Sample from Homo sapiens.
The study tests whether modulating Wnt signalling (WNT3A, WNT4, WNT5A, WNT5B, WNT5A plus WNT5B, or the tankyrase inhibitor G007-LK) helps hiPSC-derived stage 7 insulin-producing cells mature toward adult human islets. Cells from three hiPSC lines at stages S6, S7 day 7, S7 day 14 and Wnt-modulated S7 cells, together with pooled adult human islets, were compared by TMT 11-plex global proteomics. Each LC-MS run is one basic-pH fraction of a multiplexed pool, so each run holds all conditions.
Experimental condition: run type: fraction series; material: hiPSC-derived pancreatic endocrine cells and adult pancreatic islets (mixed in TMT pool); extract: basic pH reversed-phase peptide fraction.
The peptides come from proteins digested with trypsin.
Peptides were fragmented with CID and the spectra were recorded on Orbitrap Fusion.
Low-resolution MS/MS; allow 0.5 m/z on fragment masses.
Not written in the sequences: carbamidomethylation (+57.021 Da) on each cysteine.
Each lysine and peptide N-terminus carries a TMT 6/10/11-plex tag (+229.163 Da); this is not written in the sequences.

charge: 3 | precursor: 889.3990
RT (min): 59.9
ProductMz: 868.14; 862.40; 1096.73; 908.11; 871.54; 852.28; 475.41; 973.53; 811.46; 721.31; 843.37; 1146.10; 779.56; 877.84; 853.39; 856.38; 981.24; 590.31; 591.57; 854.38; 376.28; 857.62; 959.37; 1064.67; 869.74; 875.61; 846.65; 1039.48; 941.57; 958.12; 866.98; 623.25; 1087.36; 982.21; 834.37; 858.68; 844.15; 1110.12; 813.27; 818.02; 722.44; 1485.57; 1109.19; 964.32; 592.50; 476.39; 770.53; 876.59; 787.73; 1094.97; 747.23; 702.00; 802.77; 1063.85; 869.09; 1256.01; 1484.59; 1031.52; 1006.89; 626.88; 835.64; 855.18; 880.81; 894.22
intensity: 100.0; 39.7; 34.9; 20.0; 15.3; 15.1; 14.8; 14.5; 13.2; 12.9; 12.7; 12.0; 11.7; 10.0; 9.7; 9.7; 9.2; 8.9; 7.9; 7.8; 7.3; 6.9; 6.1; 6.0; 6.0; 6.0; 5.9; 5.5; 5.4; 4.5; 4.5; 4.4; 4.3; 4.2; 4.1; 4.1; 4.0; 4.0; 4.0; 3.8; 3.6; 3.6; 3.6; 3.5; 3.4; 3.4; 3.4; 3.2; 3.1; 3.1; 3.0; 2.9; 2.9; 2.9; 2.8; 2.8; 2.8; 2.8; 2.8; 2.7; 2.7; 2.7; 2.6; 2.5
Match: TYEGMM[Oxidation]HSSCQQEMMDVK
Reliability: 85%
Also possible: TYEGM[Oxidation]MHSSCQQEMMDVK 10%
Error: +1.2 ppm; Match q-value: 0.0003; Source protein: Acyl-protein thioesterase 1 (LYPLA1, O75608); Organism: Homo sapiens; Neutral mass: 2665.175 Da; Residues the ladder does not order: T1-E3, G4-M5, M6-S8, S9-Q12
Peak assignments (top candidate):
y1 376.28
y2 475.41
y2 13C 476.39
y3 590.31
b3 623.25
y4 721.31
y4 13C 722.44
b11²⁺ or y17³⁺ 779.56
b5 811.46
b12²⁺ 843.37
y5 852.28
y5 13C 853.39
b13²⁺ 908.11
b14²⁺ 973.53
y6 981.24
y6 13C 982.21
b16²⁺ 1096.73
b17²⁺ 1146.10
y10 1484.59